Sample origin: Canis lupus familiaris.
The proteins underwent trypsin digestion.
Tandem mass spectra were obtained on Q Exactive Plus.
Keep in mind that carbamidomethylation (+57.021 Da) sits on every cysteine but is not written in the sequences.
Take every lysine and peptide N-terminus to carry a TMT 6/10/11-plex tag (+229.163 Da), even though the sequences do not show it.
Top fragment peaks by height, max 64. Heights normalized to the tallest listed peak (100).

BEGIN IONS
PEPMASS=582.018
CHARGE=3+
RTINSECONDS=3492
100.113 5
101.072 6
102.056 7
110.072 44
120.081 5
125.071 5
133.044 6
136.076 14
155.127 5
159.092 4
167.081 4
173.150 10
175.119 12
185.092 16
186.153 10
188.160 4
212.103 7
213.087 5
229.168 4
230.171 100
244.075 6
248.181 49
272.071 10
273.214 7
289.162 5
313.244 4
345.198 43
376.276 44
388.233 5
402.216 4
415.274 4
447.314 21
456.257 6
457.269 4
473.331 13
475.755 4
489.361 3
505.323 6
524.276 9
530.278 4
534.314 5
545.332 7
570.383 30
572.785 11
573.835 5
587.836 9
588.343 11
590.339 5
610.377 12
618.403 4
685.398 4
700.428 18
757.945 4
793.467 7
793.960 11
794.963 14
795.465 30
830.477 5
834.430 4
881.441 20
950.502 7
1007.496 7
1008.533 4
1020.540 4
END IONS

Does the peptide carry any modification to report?
Yes, it carries deamidation on N1.

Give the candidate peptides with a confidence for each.
  N(deam)GQWTKPPK	0.99

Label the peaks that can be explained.
  376.276 y1
  473.331 y2
  570.383 y3
  700.428 y8²⁺
  345.198 b1
  402.216 b2
  530.278 b3
  587.836 b6²⁺
  101.072 imm(Q)
  159.092 imm(W)
  230.171 cleaved tag
  588.343 b6²⁺ M+1

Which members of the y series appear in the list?
y1, y2, y3 and y8.

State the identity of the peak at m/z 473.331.
mz=473.331; ion=y2; description=the last 2 residues (PK), charge 1+